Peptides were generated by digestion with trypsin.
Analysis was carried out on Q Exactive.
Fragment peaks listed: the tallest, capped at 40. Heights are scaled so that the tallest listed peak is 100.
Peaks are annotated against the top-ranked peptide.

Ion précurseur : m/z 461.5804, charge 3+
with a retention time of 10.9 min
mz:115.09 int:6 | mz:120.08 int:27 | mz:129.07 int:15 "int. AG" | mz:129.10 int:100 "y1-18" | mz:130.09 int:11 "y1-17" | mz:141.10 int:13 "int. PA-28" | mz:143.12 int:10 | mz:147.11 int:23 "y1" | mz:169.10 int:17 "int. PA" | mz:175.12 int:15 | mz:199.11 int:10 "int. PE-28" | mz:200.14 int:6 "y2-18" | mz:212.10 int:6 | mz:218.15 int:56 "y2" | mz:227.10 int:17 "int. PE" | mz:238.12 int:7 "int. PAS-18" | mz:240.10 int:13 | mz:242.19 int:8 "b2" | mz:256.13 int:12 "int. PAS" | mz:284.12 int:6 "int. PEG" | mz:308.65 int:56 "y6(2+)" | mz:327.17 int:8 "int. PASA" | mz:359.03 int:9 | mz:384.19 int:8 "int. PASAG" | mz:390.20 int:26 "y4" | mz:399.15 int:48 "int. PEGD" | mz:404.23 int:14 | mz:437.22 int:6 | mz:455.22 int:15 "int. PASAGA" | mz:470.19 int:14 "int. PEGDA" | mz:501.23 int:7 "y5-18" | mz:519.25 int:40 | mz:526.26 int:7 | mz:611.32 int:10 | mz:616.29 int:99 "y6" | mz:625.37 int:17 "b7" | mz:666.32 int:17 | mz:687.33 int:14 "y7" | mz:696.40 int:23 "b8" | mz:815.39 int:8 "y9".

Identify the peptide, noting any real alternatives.
LKPASAGAAPEGDAK (0.99)

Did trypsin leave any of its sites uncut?
It has none.

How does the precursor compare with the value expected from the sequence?
Error -0.6 ppm vs. calculated m/z 461.5807.

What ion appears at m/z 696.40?
For m/z 696.40, the assignment is b8: the first 8 residues (LKPASAGA), charge 1+.